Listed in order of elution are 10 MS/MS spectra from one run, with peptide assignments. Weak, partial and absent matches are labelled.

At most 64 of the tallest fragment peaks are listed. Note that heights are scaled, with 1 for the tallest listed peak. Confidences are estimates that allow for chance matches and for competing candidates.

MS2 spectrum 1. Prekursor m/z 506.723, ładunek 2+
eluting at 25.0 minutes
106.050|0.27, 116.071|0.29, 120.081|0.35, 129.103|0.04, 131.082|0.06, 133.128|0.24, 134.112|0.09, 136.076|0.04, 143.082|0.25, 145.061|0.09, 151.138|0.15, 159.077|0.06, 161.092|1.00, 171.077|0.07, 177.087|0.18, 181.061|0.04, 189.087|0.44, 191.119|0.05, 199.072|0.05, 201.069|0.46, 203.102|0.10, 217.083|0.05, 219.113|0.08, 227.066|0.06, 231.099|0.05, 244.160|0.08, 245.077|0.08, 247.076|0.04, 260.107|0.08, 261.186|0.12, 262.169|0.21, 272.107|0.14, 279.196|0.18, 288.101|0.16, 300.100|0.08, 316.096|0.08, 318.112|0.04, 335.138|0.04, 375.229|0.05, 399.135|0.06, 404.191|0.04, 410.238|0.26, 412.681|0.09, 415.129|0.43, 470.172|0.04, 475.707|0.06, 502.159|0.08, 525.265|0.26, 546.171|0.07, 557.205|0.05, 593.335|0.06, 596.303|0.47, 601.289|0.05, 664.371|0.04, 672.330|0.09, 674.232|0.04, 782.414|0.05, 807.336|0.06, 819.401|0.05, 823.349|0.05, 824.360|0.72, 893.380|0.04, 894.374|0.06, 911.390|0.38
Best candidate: TSC[+125.0477]ADMQK[+4.0251] (fairly high)
Peak assignments: 161.09 [a_2] | 824.36 [y_6] | 596.30 [y_5] | 189.09 [b_2] | 415.13 [int(C[+125.0477]AD)] | 911.39 [y_7] | 410.24 [y_3] | 525.27 [y_4] | 133.13 [y_1-18] | 262.17 [y_2-17] | 279.20 [y_2] | 288.10 [int(SC[+125.0477]-28)] | 151.14 [y_1] | 272.11 [int(C[+125.0477]A-28)] | 261.19 [y_2-18] | 134.11 [y_1-17] | 412.68 [y_6^2+] | 260.11 [int(MQ)] | 300.10 [int(C[+125.0477]A)] | 502.16 [int(SC[+125.0477]AD)] | 316.10 [int(SC[+125.0477])] | 171.08 [b_2-18] | 546.17 [int(C[+125.0477]ADM)] | 399.14 [b_3-18] | 807.34 [y_6-17] | 893.38 [y_7-18] | 247.08 [int(DM)] | 318.11 [int(ADM)] | 470.17 [b_4-18]

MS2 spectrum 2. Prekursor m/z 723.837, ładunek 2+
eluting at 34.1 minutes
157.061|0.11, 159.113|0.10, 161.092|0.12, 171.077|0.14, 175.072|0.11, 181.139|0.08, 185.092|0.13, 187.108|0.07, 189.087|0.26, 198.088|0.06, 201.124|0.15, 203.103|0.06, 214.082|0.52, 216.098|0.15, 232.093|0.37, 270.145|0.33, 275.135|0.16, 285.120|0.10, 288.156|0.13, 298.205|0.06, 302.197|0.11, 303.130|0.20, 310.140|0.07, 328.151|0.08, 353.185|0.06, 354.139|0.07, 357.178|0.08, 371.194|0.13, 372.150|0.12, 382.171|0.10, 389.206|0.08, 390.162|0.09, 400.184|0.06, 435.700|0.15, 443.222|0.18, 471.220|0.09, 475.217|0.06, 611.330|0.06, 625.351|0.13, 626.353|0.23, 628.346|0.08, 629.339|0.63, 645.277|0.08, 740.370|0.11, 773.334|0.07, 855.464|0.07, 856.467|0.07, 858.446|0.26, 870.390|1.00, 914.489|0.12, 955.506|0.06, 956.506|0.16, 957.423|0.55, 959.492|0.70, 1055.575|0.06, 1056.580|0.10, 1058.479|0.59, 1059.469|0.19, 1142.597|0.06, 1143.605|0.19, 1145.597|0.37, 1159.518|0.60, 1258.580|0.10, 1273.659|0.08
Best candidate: TSVTTSPQSDMMR(+6) (high)
Peak assignments: 870.39 [y_7] | 1159.52 [y_10] | 1058.48 [y_9] | 957.42 [y_8] | 270.15 [b_3-18] | 189.09 [b_2] | 443.22 [y_3] | 435.70 [y_7^2+] | 171.08 [b_2-18] | 371.19 [b_4-18] | 288.16 [b_3] | 161.09 [a_2] | 1258.58 [y_11] | 389.21 [b_4] | 181.14 [y_1] | 645.28 [y_5] | 773.33 [y_6] | 400.18 [int(SPQS)]

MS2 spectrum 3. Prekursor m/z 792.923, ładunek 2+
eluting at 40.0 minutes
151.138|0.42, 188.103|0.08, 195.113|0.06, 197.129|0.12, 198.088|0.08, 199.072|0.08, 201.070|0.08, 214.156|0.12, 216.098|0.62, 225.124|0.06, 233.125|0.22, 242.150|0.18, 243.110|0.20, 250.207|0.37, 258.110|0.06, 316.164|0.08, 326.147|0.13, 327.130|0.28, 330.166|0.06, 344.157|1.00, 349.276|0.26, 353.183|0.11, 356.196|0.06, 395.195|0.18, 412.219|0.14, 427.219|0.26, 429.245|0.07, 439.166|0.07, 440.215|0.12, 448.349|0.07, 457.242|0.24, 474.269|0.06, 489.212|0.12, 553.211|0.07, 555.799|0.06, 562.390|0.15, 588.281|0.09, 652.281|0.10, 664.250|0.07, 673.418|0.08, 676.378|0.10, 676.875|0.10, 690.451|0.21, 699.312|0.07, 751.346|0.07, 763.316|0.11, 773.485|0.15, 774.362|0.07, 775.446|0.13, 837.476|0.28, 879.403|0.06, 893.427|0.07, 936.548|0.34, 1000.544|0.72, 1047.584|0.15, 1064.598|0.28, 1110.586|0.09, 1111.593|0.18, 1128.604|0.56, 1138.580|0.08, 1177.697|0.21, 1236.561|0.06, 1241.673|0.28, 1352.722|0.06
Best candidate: TNQLQYM(ox)QNVVVK(+4) (high)
Peak assignments: 344.16 [b_3] | 1000.54 [y_8] | 216.10 [b_2] | 1128.60 [y_9] | 151.14 [y_1] | 250.21 [y_2] | 936.55 [y_8-64] | 327.13 [b_3-17] | 837.48 [y_7] | 349.28 [y_3] | 457.24 [b_4] | 1177.70 [y_10-64] | 690.45 [y_6] | 243.11 [int(NQ)] | 242.15 [int(QL)] | 562.39 [y_5] | 773.49 [y_7-64] | 326.15 [b_3-18] | 489.21 [int(M(ox)QNV)] | 214.16 [int(QL-28)] | 440.22 [b_4-17] | 316.16 [a_3] | 673.42 [y_6-17] | 199.07 [b_2-17] | 188.10 [a_2] | 198.09 [b_2-18] | 553.21 [int(YM(ox)QN)] | 448.35 [y_4] | 429.25 [a_4] | 439.17 [int(QYM(ox))] | 1352.72 [y_11-17] | 1236.56 [b_10] | 356.20 [int(NQL)]

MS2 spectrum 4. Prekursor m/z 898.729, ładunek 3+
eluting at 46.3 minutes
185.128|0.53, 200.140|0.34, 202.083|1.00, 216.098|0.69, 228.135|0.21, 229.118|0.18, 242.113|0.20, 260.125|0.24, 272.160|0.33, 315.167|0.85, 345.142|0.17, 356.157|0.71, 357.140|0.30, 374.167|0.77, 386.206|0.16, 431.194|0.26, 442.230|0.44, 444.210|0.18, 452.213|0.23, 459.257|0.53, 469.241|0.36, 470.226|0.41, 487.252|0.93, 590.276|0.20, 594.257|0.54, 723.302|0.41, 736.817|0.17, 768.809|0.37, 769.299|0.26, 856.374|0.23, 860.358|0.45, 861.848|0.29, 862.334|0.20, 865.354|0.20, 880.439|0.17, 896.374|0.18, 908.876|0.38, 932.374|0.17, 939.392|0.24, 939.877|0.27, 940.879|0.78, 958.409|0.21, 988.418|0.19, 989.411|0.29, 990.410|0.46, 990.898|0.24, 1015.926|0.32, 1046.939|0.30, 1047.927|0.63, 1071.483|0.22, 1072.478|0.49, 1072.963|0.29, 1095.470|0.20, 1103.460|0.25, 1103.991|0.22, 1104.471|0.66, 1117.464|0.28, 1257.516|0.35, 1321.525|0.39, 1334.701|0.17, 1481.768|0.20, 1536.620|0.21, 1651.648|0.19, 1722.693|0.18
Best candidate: TASNIIDVSAADSQGM(ox)EQHEYMDR(+10) (high)
Peak assignments: 202.08 [int(SN)] | 487.25 [b_5] | 315.17 [int(SNI)] | 940.88 [y_16^2+] | 374.17 [b_4] | 356.16 [b_4-18] | 216.10 [y_3^2+] | 1104.47 [y_19^2+] | 1047.93 [y_18^2+] | 594.26 [y_4] | 185.13 [y_1] | 459.26 [a_5] | 990.41 [y_17^2+] | 860.36 [y_6] | 470.23 [b_5-17] | 723.30 [y_5] | 1321.53 [y_10] | 908.88 [y_16-64^2+] | 768.81 [y_12^2+] | 469.24 [b_5-18] | 1257.52 [y_10-64] | 200.14 [int(NI-28)] | 1015.93 [y_18-64^2+] | 357.14 [b_4-17] | 861.85 [y_14^2+] | 1117.46 [y_8] | 431.19 [y_3] | 260.13 [b_3] | 228.14 [int(NI)] | 1536.62 [y_12] | 958.41 [y_17-64^2+] | 242.11 [b_3-18] | 1095.47 [y_19-18^2+] | 988.42 [y_7] | 1651.65 [y_13] | 229.12 [int(ID)] | 1722.69 [y_14] | 932.37 [y_16-17^2+] | 345.14 [int(SAAD)] | 386.21 [int(ASNI)]

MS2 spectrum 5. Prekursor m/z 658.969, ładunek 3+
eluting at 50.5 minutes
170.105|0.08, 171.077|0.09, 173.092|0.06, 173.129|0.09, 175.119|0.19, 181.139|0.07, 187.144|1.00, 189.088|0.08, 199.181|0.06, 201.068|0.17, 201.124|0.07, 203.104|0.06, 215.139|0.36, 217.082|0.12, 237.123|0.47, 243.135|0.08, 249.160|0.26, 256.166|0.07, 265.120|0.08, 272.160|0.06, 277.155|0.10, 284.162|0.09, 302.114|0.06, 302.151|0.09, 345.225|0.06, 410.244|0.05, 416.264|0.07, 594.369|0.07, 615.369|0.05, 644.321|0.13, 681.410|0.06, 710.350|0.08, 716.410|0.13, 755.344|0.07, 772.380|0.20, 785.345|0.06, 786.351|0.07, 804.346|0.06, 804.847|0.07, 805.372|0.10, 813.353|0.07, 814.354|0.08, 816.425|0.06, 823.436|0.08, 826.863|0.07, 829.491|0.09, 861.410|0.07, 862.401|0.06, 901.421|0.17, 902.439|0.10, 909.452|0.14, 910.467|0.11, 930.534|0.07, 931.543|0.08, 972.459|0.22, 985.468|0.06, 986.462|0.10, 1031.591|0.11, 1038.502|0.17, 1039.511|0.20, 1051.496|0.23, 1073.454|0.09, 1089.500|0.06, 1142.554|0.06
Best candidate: TDPSDSQTGLAEQC[+125.0477]AGIR isolated at M+1 (fairly high)
Peak assignments: 972.46 [y_8] | 772.38 [y_6] | 175.12 [y_1] | 901.42 [y_7] | 644.32 [y_5] | 217.08 [b_2] | 189.09 [a_2] | 416.26 [y_4] | 1142.55 [y_10] | 345.23 [y_3]

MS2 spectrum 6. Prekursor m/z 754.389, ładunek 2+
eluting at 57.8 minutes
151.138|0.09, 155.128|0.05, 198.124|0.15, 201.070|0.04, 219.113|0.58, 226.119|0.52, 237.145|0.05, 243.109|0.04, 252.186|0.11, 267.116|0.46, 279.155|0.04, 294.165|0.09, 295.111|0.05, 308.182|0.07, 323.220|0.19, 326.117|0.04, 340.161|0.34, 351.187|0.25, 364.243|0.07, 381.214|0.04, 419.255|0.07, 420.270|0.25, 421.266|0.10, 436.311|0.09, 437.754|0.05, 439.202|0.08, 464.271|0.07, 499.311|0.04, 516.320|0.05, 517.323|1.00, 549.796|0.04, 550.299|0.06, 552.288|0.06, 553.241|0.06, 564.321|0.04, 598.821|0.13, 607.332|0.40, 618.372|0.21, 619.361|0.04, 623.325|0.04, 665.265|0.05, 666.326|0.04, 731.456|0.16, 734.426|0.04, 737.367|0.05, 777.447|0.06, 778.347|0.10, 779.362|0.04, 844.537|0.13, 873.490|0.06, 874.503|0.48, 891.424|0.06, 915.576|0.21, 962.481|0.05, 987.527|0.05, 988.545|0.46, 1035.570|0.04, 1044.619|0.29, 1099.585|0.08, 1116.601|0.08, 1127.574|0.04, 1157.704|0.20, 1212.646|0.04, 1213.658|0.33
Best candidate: YMPQNPC[+125.0477]IIATK[+4.0251] (fairly high)
Peak assignments: 874.50 [y_7] | 988.55 [y_8] | 267.12 [a_2] | 607.33 [y_10^2+] | 340.16 [int(PQN)] | 1213.66 [y_10] | 323.22 [y_3] | 598.82 [y_10-17^2+] | 252.19 [y_2] | 436.31 [y_4] | 151.14 [y_1] | 1116.60 [y_9] | 1099.59 [y_9-17] | 439.20 [int(PC[+125.0477]I)] | 553.24 [int(NPC[+125.0477]I)] | 777.45 [y_6] | 552.29 [int(PC[+125.0477]II)] | 437.75 [y_7^2+] | 295.11 [b_2] | 549.80 [y_9-18^2+] | 623.33 [int(PC[+125.0477]IIA)]

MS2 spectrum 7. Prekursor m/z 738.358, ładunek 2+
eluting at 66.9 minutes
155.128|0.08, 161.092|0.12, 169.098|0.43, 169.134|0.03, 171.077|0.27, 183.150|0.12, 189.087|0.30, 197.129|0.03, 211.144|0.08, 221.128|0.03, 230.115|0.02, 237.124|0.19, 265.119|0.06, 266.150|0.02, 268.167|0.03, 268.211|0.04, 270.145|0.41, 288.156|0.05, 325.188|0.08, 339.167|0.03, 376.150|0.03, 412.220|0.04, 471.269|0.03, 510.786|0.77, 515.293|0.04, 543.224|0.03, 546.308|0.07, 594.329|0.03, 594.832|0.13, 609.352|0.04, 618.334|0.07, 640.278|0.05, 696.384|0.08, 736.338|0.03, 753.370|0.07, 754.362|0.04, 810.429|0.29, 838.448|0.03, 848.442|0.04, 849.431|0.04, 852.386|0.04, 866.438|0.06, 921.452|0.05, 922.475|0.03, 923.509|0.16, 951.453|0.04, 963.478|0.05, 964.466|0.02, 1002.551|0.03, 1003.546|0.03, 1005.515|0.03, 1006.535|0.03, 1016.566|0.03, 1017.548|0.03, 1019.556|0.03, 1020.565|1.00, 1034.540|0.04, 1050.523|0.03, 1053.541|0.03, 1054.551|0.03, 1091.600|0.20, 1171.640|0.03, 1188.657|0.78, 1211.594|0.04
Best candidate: TYTFDMVFGASTK(+8) (very low)
Peak assignments: 237.12 [a_2] | 155.13 [y_1] | 618.33 [y_6] | 265.12 [b_2] | 963.48 [y_9] | 848.44 [y_8] | 1211.59 [y_11] | 471.27 [y_5]

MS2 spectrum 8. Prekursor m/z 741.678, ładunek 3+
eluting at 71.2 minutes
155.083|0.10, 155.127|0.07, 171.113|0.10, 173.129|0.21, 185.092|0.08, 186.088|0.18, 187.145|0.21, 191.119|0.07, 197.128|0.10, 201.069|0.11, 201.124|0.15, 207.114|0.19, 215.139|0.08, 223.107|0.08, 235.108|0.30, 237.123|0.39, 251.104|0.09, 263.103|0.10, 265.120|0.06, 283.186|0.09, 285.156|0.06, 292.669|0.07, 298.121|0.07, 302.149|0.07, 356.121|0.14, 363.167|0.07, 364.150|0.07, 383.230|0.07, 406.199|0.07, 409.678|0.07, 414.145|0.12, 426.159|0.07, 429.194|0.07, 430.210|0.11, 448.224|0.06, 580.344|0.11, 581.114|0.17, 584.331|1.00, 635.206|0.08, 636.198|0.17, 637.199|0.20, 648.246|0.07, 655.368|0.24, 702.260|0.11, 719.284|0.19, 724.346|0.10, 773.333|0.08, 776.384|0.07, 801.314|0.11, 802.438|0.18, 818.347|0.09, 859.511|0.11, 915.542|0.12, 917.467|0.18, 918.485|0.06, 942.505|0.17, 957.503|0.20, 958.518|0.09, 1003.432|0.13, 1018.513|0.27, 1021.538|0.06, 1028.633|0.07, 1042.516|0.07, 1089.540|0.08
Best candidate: YAAC[+125.0477]NAVGQMATDFAPGFQK[+8.0142] (fairly high)
Peak assignments: 584.33 [y_5] | 235.11 [b_2] | 1018.51 [y_9] | 655.37 [y_6] | 719.28 [b_6] | 207.11 [a_2] | 917.47 [y_8] | 802.44 [y_7] | 1003.43 [b_9] | 414.15 [int(AC[+125.0477]N)] | 702.26 [b_6-17] | 430.21 [int(PGFQ)] | 818.35 [b_7] | 283.19 [y_2] | 1089.54 [y_10] | 302.15 [int(PGF)] | 292.67 [y_5^2+] | 648.25 [b_5] | 155.13 [y_1] | 364.15 [int(TDF)] | 285.16 [int(NAV)]

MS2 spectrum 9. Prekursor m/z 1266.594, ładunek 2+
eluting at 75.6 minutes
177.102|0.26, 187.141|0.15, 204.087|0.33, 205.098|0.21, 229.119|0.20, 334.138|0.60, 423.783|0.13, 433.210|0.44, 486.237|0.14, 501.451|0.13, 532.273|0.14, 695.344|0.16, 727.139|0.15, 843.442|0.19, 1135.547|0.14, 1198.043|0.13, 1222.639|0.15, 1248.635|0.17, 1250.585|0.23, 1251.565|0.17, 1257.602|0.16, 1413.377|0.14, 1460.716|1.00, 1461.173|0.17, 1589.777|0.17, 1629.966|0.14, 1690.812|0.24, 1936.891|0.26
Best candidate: GFEVVYM[+15.9949]TEPIDEYC[+125.0477]VQQLK (fairly high)
Peak assignments: 1460.72 [y_11] | 334.14 [b_3] | 433.21 [b_4] | 177.10 [a_2] | 1690.81 [y_13] | 1250.59 [y_9] | 205.10 [b_2] | 229.12 [int(EV)] | 843.44 [y_6] | 1589.78 [y_12] | 695.34 [b_6] | 1257.60 [precursor-18^2+] | 532.27 [b_5] | 1135.55 [y_8]

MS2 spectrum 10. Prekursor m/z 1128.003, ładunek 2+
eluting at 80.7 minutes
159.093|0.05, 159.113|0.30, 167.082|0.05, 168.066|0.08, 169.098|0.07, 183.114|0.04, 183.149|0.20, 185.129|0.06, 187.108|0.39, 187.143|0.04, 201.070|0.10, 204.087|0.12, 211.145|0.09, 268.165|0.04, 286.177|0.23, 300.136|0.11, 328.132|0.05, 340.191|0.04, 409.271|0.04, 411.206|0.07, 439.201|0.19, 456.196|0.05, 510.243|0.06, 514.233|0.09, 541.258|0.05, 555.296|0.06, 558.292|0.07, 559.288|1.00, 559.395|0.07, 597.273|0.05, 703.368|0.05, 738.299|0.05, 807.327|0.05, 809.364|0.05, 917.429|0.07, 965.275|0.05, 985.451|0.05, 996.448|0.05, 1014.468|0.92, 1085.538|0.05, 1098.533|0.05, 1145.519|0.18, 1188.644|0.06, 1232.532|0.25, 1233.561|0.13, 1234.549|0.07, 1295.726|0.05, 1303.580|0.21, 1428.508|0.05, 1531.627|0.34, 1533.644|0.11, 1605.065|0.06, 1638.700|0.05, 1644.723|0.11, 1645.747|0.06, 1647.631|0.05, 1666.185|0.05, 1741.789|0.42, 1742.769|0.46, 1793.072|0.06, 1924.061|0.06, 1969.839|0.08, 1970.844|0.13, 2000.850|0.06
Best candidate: SVVC[+125.0477]PIC[+125.0477]ASMPWGDPNYR[+10.0083] (fairly high)
Peak assignments: 559.29 [y_4] | 1014.47 [y_8] | 1741.79 [y_14] | 187.11 [b_2] | 1531.63 [y_12] | 159.11 [a_2] | 1232.53 [y_10] | 286.18 [b_3] | 1303.58 [y_11] | 183.15 [int(PI-28)] | 439.20 [int(C[+125.0477]PI)] | 1145.52 [y_9] | 1970.84 [y_15 M+1] | 1644.72 [y_13] | 300.14 [int(VC[+125.0477]-28)] | 211.15 [int(PI)] | 514.23 [b_4] | 1969.84 [y_15] | 169.10 [b_2-18] | 917.43 [y_7] | 185.13 [y_1] | 510.24 [int(PIC[+125.0477]A)] | 597.27 [int(PIC[+125.0477]AS)] | 996.45 [y_8-18] | 159.09 [Imm-W] | 328.13 [int(VC[+125.0477])] | 268.17 [b_3-18]

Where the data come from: Taxonomy: Homo sapiens. Sample details: strain: HAP1; material: cells; dose: 5 µM; time: 4 hours; extract: diGly (ubiquitin remnant) peptide enrichment. Proteolysis was carried out with trypsin. Spectra were acquired by HCD fragmentation; the instrument was Q Exactive Plus.